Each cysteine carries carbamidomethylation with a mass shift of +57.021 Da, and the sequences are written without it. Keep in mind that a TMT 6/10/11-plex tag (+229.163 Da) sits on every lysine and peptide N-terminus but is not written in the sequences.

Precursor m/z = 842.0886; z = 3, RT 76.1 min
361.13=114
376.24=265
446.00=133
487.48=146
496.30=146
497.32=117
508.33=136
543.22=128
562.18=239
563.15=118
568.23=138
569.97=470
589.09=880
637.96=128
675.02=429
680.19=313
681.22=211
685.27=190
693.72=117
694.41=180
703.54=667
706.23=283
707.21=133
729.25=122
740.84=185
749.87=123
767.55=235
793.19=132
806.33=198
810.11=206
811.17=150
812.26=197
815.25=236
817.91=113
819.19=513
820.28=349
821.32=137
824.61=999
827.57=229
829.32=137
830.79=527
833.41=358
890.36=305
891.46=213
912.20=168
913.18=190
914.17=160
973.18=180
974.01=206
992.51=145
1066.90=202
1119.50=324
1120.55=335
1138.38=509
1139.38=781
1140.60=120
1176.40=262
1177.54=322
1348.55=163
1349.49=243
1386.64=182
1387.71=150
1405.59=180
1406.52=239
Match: QNAYIATQGPLPETMGDFWR
Estimated confidence: 99%
Modifications: only the fixed ones
Precursor error: +0.8 ppm
Explained intensity: 31%
Cleavages seen: 10 of 19
Protein's organism: Homo sapiens
Observed mass: 2523.244 Da
Order not fixed by the main ion series: Q1-A3, I5-A6, P10-L11, P12-E13, T14-M15, G16-F18, W19-R20
Interpreted peaks: 361.13 (y2), 543.22 (b3), 675.02 (y11^2+), 680.19 (y5), 693.72 (b11^2+), 703.54 (y12^2+), 706.23 (b4), 707.21 (b4 iso1), 767.55 (y13^2+), 793.19 (y6-H2O), 817.91 (y14^2+), 890.36 (b6), 891.46 (b6 iso1), 912.20 (y7), 1119.50 (b8), 1138.38 (y9), 1176.40 (b9), 1348.55 (y11), 1386.64 (b11), 1387.71 (b11 iso1), 1405.59 (y12)

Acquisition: Material from Homo sapiens was analysed. The study maps proteins near the angiotensin II type 1 receptor (AT1R) after stimulation with six ligands of different bias (full agonist, partial agonist, G protein-biased and beta-arrestin-biased agonists) at 90 s, 10 min and 60 min, using APEX peroxidase proximity labeling in receptor-overexpressing cells. Biotinylated proteins were enriched and quantified by multiplexed TMT proteomics, with four independent experiments per time point. Sample details: material: cells (streptavidin-enriched proximity-labeled proteins); genotype: doxycycline-inducible AT1R-APEX overexpression; extract: biotin-streptavidin enrichment; method: TMT multiplexed labeling, Orbitrap. The protein sample was treated with trypsin for digestion. Note that fragmentation was by CID. MS2 resolution: low (0.5 m/z tolerance).